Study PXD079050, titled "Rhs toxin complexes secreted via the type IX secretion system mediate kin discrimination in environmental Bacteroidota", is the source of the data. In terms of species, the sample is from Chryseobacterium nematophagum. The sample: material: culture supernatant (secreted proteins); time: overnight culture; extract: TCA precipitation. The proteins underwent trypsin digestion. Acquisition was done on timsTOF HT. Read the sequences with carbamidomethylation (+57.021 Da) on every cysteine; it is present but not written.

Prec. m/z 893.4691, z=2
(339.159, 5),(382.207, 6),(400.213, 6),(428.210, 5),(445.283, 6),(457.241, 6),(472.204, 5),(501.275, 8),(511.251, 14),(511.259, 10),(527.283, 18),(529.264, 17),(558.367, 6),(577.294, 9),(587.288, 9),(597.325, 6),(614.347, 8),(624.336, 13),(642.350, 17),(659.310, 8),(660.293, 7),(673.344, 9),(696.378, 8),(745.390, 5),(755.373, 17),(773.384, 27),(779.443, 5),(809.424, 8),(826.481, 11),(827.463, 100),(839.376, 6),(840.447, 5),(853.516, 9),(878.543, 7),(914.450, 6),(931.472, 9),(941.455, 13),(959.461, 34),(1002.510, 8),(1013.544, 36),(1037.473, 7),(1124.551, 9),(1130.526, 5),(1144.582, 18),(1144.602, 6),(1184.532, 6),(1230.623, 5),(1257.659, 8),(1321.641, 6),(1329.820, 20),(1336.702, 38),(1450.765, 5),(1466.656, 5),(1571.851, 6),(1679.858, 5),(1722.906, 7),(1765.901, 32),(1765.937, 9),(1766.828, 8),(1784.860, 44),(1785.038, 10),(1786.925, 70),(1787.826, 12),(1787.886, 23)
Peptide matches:
#1 LGTGAELMWPGN[Deamidated]IIQGK [80%]
Precursor neutral mass: 1784.924 Da
Ions assigned:
382.207: b5-H2O
400.213: b5
445.283: y4
472.204: internal MWPG
511.251: b6-H2O
529.264: b6
558.367: y5
614.347: a7
624.336: b7-H2O
642.350: b7
745.390: a8
755.373: b8-H2O
773.384: b8
827.463: y8
931.472: a9
941.455: b9-H2O
959.461: b9
1013.544: y9
1144.582: y10
1257.659: y11